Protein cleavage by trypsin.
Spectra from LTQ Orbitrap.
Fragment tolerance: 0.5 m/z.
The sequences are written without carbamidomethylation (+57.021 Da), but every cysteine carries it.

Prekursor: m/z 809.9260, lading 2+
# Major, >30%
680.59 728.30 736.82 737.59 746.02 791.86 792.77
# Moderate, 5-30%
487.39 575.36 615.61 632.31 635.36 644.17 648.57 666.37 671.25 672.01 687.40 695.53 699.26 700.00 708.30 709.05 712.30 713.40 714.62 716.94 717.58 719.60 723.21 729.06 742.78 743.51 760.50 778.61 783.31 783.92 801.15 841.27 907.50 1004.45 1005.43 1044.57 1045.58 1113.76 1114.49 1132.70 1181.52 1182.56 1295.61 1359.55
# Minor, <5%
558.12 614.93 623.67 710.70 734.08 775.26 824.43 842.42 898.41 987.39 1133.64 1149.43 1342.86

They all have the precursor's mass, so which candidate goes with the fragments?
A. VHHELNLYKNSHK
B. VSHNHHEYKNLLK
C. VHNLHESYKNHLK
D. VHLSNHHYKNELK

B, peptide VSHNHHEYKNLLK.

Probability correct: 99%
Matched peaks:
- 736.82: b12^2
- 680.59: b11^2
- 716.94: y11^2
- 1044.57: y8
- 1004.45: b8
- 760.50: y12^2 or y6-H2O
- 841.27: b7
- 778.61: y6
- 615.61: y5
- 801.15: p-H2O^2
- 907.50: y7
- 1181.52: y9
- 712.30: b6
- 575.36: b5
- 1182.56: y9 M+1
- 1359.55: b11
- 1132.70: b9
- 648.57: y10^2
- 1045.58: y8 M+1
- 1295.61: y10
- 1114.49: b9-H2O
- 1005.43: b8 M+1
- 713.40: b6 M+1
- 487.39: y4
- 558.12: b5-NH3
- 1133.64: b9 M+1
- 842.42: b7 M+1
- 824.43: b7-NH3
- 987.39: b8-NH3